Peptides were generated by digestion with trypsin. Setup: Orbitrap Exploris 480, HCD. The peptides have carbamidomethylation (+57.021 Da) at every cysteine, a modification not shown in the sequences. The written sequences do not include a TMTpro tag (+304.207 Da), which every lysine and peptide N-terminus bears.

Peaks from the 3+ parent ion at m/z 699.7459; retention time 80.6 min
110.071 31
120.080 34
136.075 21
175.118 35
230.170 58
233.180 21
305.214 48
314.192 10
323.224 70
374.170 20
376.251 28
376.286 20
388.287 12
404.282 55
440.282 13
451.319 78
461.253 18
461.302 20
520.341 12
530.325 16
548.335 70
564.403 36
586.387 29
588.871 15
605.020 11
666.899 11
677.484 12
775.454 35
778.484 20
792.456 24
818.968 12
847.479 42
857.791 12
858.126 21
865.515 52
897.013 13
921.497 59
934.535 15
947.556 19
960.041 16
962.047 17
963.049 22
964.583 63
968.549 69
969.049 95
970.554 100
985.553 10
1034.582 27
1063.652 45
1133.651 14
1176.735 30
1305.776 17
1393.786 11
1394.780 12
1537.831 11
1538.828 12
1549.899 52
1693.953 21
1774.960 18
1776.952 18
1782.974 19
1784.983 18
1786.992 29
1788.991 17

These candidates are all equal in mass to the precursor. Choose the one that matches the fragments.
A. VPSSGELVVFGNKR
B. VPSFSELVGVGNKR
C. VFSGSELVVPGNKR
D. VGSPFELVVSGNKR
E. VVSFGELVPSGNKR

Answer: D (VGSPFELVVSGNKR). Matched b and y ions by option: 6 for A, 6 for B, 6 for C, 20 for D and 7 for E.

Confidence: near certain, 99%
Explained peaks:
175.118	y1
778.484	y4
865.515	y5
964.583	y6
1063.652	y7
1176.735	y8
588.871	y8^2+
1305.776	y9
1549.899	y11
775.454	y11^2+
818.968	y12^2+
1693.953	y13
847.479	y13^2+
404.282	b1
461.302	b2
548.335	b3
792.456	b5
921.497	b6
1034.582	b7
1133.651	b8
947.556	y6-17
530.325	b3-18
376.286	a1
520.341	a3
374.170	internal-PFE
120.080	imm. F
305.214	cleaved tag